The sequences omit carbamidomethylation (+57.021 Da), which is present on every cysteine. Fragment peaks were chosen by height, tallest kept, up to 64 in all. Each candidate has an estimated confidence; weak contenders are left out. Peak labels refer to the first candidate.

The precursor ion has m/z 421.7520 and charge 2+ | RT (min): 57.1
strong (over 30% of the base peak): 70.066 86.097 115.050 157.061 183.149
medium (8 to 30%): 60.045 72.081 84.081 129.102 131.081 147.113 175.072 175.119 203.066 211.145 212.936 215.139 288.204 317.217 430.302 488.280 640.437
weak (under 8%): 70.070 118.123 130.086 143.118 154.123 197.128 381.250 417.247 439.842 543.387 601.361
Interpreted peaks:
m/z 147.113: y1 +K
m/z 317.217: y3 +GL
m/z 430.302: y4 +L
m/z 543.387: y5 +L
m/z 640.437: y6 +P
m/z 203.066: b2 +SD
m/z 129.102: y1-H2O
m/z 130.086: y1-NH3
m/z 60.045: a1
m/z 175.072: a2
m/z 183.149: internal PL-CO
m/z 211.145: internal PL
m/z 381.250: internal PLLG
m/z 70.066: immonium P
m/z 84.081: immonium K-NH3
m/z 86.097: immonium L/I
Best match: SDPLLGLK
Conf.: very high
Mods: none | Molecular formula: C38H67N9O12 | Calculated mass: 841.4909 Da | Precursor error: -1.7 ppm | Matched intensity: 62% | Backbone bonds with an ion: 5 of 7 | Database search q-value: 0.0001 | Measured neutral mass: 841.489 Da | Order not shown by the fragments: S1-D2, G6-L7

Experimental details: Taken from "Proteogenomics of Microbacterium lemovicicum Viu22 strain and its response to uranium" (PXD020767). Sample: Microbacterium sp. LEw-1055. The sample: strain: Viu22. Enzyme: trypsin. Instrument used: Q Exactive HF.